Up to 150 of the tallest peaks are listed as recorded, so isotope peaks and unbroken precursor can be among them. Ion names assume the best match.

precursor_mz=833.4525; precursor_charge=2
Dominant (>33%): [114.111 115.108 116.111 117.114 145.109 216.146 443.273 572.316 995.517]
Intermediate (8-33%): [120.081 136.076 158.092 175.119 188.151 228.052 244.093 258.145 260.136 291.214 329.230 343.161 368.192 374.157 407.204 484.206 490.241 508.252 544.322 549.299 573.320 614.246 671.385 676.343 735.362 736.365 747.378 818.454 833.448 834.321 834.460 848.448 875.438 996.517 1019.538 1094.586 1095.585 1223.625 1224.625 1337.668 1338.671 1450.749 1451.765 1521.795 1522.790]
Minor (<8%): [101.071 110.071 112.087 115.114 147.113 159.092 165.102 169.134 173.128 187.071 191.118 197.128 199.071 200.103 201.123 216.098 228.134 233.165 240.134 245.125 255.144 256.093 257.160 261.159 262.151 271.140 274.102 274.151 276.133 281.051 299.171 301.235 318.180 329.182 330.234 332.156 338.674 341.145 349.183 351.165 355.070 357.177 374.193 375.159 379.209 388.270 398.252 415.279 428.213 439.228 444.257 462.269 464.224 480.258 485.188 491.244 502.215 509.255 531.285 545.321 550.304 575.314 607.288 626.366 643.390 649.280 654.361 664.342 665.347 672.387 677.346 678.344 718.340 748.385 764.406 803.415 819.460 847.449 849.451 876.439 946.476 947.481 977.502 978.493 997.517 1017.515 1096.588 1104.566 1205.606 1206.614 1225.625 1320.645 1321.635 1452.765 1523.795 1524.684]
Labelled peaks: 175.119 = y1 +R, 262.151 = y2 +S, 349.183 = y3 +S, 462.269 = y4 +L, 549.299 = y5 +S, 735.362 = y7 +GE, 848.448 = y8 +I, 995.517 = y9 +F, 1094.586 = y10 +V, 1223.625 = y11 +E, 1337.668 = y12 +N, 1450.749 = y13 +L, 216.146 = b1 +[+144.1021]-A, 329.230 = b2 +L, 443.273 = b3 +N, 572.316 = b4 +E, 671.385 = b5 +V, 818.454 = b6 +F, 158.092 = y1-NH3, 245.125 = y2-NH3, 332.156 = y3-NH3, 444.257 = y4-H2O, 531.285 = y5-H2O, 718.340 = y7-NH3, 977.502 = y9-H2O, 978.493 = y9-NH3, 1205.606 = y11-H2O, 1320.645 = y12-NH3, 654.361 = b5-NH3, 188.151 = a1, 301.235 = a2, 415.279 = a3, 544.322 = a4, 643.390 = a5, 833.448 = prec++, 173.128 = int. SL-CO, 187.071 = int. GE, 201.123 = int. SL, 216.098 = int. NE-CO, 228.134 = int. LN, 233.165 = int. FI-CO, 244.093 = int. NE, 256.093 = int. GES-H2O, 261.159 = int. FI, 274.102 = int. GES, 318.180 = int. FIG, 343.161 = int. NEV, 357.177 = int. LNE, 112.087 = immonium R-NH3, 120.081 = immonium F, 145.109 = intact tag, 114.111 = reporter, 115.108 = reporter, 115.114 = reporter, 116.111 = reporter, 117.114 = reporter, 330.234 = b2 isotope, 545.321 = a4 isotope, 550.304 = y5 isotope, 573.320 = b4 isotope, 672.387 = b5 isotope, 736.365 = y7 isotope, 819.460 = b6 isotope, 849.451 = y8 isotope, 996.517 = y9 isotope, 997.517 = y9 2nd isotope, 1095.585 = y10 isotope, 1096.588 = y10 2nd isotope, 1206.614 = y11-H2O isotope, 1224.625 = y11 isotope, 1225.625 = y11 2nd isotope, 1338.671 = y12 isotope
Interpretation: [+144.1021]-ALNEVFIGESLSSR (99%)
Mods: an iTRAQ 4-plex tag on the N-terminus; Elemental formula: C70[13C]3H120N19[15N]O24; Monoisotopic mass: 1664.8855 Da; Mass error: +2.9 ppm; From protein: NAD kinase 2, mitochondrial (Nadk2, Q8C5H8); Location: 262-275; Species: Mus musculus; Order taken from the database: G8-E9

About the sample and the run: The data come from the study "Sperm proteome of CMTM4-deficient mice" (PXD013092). The biological source of the sample is Mus musculus. Recorded for this sample: material: sperm; itraq mix: Cmtm4 knockout and wild type. Digestion: trypsin. Note that the instrument was Q Exactive.